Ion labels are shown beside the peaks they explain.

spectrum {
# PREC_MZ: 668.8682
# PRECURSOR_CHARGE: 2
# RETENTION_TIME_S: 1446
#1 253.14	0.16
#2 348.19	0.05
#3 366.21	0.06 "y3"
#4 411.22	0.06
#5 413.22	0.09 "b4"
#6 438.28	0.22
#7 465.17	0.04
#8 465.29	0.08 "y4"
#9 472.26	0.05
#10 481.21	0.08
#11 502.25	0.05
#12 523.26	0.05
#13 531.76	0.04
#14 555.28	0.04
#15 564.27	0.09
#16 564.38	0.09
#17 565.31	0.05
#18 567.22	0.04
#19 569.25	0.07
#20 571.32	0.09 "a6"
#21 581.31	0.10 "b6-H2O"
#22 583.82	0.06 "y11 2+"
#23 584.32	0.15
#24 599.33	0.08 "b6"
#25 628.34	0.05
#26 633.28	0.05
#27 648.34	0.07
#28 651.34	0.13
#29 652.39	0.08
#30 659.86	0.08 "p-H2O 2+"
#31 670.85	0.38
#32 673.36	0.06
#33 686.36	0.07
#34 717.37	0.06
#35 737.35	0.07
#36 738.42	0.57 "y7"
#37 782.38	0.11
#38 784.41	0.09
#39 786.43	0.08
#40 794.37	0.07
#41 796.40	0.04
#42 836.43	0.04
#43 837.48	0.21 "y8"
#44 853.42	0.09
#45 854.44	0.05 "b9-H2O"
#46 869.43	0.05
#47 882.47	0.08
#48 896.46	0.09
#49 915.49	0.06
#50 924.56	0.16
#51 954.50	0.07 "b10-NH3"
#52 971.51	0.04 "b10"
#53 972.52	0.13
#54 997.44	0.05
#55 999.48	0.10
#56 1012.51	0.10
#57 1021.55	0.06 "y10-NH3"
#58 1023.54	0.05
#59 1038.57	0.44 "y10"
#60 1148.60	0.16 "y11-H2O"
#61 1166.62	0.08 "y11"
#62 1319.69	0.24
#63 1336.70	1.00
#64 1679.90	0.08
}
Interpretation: AVQNSVSSVVIPH
Match confidence: 99%
Modified residues: none
Calculated monoisotopic mass: 1335.7147 Da
Precursor neutral mass: 1335.722 Da
Termini: one end was not made by the enzyme

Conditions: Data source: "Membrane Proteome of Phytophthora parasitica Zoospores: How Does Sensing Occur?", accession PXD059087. Sampled organism(s): Phytophthora nicotianae. Experimental condition: material: zoospore flagella membrane fraction; time: zoospore stage; medium: V8 liquid medium, then 2% water agar for 7 days, zoospores released in water; extract: membrane-enriched (Mem-PER), SDS-PAGE gel band in-gel tryptic digest. Protease: trypsin. The instrument was timsTOF Pro.